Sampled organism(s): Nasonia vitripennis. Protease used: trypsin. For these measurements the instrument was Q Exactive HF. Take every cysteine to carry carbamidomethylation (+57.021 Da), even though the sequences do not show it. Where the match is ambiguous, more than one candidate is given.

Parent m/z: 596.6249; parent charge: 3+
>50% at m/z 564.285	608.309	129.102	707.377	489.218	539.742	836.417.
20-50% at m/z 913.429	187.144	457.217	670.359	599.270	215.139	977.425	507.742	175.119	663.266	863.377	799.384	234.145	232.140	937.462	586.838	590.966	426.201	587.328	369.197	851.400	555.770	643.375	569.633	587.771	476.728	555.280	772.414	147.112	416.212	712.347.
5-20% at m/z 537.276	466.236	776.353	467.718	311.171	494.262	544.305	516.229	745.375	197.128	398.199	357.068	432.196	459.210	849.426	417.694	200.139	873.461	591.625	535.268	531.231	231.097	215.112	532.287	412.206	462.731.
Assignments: y1 at 147.11 | y2 at 234.15 | y4 at 494.26 | y6 at 707.38 | y7 at 836.42 | y8 at 937.46 | b2 at 200.14 | b4 at 466.24 | b5 at 537.28 | b6 at 608.31 | b8 at 851.40 | b8^2 at 426.20 | b9^2 at 476.73 | y1-H2O at 129.10 | y5-CH4SO at 544.31 | y6-CH4SO at 643.38 | y7-CH4SO at 772.41 | y8-CH4SO at 873.46 | b3-H2O at 311.17 | b8-NH3^2 at 417.69 | b9-H2O^2 at 467.72 | internal ETEV at 459.21
Match: AKEHAANETEVNM(+15.99)ISK (prob. 0.99)
Elemental formula: C73H122N22O28S | Monoisotopic mass: 1786.8520 Da | Mass error: +0.5 ppm | Intensity explained: 35% | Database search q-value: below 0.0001 | Source protein: Dipeptidyl peptidase 3 (100117644, A0A7M7H393)